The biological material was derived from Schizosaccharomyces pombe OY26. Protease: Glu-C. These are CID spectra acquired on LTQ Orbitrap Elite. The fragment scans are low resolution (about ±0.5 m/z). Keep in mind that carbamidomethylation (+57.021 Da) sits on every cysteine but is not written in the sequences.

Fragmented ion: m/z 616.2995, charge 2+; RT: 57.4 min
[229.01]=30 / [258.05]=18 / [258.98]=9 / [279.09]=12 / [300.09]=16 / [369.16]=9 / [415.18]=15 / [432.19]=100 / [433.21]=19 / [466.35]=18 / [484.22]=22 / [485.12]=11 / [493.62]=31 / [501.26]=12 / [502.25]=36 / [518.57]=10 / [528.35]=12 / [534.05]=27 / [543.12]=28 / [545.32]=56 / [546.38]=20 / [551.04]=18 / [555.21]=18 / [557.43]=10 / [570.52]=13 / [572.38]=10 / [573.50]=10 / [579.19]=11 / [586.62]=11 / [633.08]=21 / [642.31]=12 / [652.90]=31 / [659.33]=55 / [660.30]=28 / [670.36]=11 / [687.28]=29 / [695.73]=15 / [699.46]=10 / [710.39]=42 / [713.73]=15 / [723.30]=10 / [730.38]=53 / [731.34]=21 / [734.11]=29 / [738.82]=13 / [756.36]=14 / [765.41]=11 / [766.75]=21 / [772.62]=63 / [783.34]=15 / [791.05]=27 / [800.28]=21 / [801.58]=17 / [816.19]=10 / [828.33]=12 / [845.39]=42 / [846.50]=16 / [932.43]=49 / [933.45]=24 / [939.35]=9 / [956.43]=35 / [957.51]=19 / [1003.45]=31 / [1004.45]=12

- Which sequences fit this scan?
  LDASDANLRQE (prob. 0.99)

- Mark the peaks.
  {"432.19": "y3+", "545.32": "y4+", "659.33": "y5+", "730.38": "y6+", "932.43": "y8+", "845.39": "y7+", "502.25": "b5+ or y9++", "956.43": "b9+", "1003.45": "y9+", "229.01": "b2+", "687.28": "b7+", "660.30": "y5+ 13C", "933.45": "y8+ 13C", "484.22": "b5-H2O+", "800.28": "b8+", "731.34": "y6+ 13C", "546.38": "y4+ 13C", "433.21": "y3+ 13C", "957.51": "b9+ 13C", "555.21": "b6-H2O+", "258.05": "y2-H2O+", "300.09": "b3+", "846.50": "y7+ 13C", "783.34": "b8-NH3+", "415.18": "y3-NH3+", "828.33": "y7-NH3+", "642.31": "y5-NH3+", "1004.45": "y9+ 13C", "369.16": "b4-H2O+"}

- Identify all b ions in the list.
  b2, b3, b7, b8 and b9.

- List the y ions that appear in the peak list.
  y3, y4, y5, y6, y7, y8 and y9.

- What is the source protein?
  DnaJ homolog subfamily C member 7 homolog (SPBC543.02c, Q9HGM9), residues 324 to 334.